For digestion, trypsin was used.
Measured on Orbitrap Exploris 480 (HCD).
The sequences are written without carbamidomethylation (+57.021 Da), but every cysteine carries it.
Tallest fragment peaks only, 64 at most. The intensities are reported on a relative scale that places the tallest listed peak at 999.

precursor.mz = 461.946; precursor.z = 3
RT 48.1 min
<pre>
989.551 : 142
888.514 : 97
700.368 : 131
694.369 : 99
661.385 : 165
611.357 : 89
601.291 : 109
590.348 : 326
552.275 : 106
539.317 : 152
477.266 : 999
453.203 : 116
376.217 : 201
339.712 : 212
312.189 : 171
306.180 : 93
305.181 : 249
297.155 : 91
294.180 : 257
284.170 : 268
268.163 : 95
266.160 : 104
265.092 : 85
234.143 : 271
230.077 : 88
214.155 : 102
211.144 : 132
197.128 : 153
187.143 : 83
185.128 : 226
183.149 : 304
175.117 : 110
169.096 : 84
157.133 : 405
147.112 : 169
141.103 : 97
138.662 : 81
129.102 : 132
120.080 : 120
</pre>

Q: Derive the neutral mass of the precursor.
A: Take the m/z, subtract 1.00728, multiply what remains by 3, and you get 1382.816 Da.

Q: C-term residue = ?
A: Lysine, symbol K.

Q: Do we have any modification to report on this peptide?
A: No, nothing to report.

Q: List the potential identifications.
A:
  LAPITLNAITAASK (very high, 99%)

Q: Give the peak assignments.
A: y1-18 = 129.102, int AP-28 = 141.103, y1 = 147.112, a2 = 157.133, int AP = 169.096, int PI-28 = 183.149, b2 = 185.128, int PI = 211.144, y2 = 234.143, int PIT-18 = 294.180, y3 = 305.181, int PIT = 312.189, y4 = 376.217, y5 = 477.266, int PITLN = 539.317, y6 = 590.348, y7 = 661.385, y9 = 888.514, y10 = 989.551

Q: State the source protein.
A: Probable electron transfer flavoprotein subunit alpha, mitochondrial (F27D4.1, Q93615), residues 34 to 47.